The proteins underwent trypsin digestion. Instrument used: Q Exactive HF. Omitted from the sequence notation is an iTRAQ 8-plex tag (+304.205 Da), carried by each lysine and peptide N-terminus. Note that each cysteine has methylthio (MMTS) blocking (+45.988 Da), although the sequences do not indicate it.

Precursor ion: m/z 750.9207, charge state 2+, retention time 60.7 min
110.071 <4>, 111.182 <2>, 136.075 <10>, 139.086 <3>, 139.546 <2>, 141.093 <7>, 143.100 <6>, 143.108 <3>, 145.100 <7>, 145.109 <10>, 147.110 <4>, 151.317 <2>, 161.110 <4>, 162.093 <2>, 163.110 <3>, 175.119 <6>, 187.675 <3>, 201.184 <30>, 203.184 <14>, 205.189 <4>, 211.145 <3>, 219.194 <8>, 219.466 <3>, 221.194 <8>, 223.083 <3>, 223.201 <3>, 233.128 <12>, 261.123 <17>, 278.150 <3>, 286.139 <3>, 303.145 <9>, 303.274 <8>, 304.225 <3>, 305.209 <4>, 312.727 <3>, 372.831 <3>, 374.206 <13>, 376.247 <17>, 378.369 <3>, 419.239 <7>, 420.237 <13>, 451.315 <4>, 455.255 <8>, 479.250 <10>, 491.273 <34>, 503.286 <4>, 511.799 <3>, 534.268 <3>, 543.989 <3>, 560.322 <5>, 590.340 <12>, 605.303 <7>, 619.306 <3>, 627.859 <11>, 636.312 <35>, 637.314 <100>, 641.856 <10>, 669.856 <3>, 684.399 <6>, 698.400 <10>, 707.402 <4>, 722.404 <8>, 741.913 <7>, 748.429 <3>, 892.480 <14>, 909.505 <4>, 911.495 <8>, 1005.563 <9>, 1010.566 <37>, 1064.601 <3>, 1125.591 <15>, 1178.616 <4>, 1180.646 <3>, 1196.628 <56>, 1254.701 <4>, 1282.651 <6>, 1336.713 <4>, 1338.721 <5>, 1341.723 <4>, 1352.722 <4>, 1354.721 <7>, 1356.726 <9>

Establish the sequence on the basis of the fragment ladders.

The precursor ion (m/z 750.9207, charge 2+) has a neutral mass of 1499.827 Da.

The y series goes from the C-terminus, and its starting value is water plus a proton (19.018):
y(n) 479.250: +460.232 = a gap of unknown composition
y(n) 748.429: +269.179 = a gap that fits L/I + R (order open)
y(n) 911.495: +163.066 = Y
y(n) 1010.566: +99.071 = V
y(n) 1125.591: +115.025 = D
Subtracting the last y ion from MH+: 375.24 = A with the terminal +304.21

b ions in order from the N-terminus, measured from a proton (1.007):
b1 376.247: +375.240 = A with the terminal +304.21
b2 491.273: +115.026 = D
b3 590.340: +99.067 = V
b5 909.505: +319.165 = a gap that fits R + Y (order open)

b 909.505 plus y 748.429 differs from the neutral mass plus two protons by 156.09 = R
b 909.505 plus y 479.250 differs from the neutral mass plus two protons by 113.09 = L/I

That gives ADVYRL(460.232 Da); these steps do not settle the rest. L is written for L/I.

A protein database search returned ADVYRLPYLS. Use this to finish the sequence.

The gap of 460.232 is PYLS, calculated 460.232.
Total: 1499.829 Da calculated, 1499.827 Da from the precursor.

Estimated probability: 99%
Fragment matches: {"479.250": "y_4", "748.429": "y_6", "911.495": "y_7", "1010.566": "y_8", "1125.591": "y_9", "376.247": "b_1", "491.273": "b_2", "590.340": "b_3", "909.505": "b_5", "455.255": "b_5(2+)", "511.799": "b_6(2+)", "560.322": "b_7(2+)", "641.856": "b_8(2+)", "698.400": "b_9(2+)", "892.480": "b_5-NH3", "1005.563": "b_6-NH3", "503.286": "b_6-NH3(2+)", "741.913": "precursor-H2O(2+)", "374.206": "internal-LPY", "419.239": "internal-VYR", "534.268": "internal-DVYR", "136.075": "Imm-Y", "305.209": "intact tag"}